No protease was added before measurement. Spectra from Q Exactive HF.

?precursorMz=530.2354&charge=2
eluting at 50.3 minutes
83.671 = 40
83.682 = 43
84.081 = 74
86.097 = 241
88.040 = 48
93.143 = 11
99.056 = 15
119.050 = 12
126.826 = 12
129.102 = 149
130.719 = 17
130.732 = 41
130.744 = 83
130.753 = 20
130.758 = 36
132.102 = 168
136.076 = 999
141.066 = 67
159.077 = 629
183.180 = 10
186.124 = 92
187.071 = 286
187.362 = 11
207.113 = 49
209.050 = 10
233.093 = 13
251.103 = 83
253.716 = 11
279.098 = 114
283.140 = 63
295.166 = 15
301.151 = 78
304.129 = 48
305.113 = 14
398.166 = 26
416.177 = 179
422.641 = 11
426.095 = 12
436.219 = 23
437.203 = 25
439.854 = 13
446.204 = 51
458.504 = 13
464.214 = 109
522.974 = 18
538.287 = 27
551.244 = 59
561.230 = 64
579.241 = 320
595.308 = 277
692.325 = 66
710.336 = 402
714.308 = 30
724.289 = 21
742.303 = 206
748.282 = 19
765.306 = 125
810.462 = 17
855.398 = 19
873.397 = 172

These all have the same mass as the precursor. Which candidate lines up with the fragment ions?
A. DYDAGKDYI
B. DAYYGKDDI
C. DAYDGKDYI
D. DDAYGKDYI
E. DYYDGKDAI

Option: C; peptide: DAYDGKDYI. Matched b and y ions: 6 for A, 5 for B, 9 for C, 5 for D and 3 for E.

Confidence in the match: firm
Labelled peaks: {"84.081": "Imm-K-17", "86.097": "Imm-L/I", "88.040": "a(1)", "132.102": "y(1)", "136.076": "Imm-Y", "159.077": "a(2)", "186.124": "GK internal", "187.071": "b(2)", "251.103": "YD-28 internal", "279.098": "YD internal", "295.166": "y(2)", "301.151": "DGK internal", "416.177": "DGKD internal", "437.203": "y(7)^2", "464.214": "YDGK internal", "538.287": "y(4)", "595.308": "y(5)", "692.325": "y(6)-18", "710.336": "y(6)", "748.282": "b(7)-17", "765.306": "b(7)", "873.397": "y(7)"}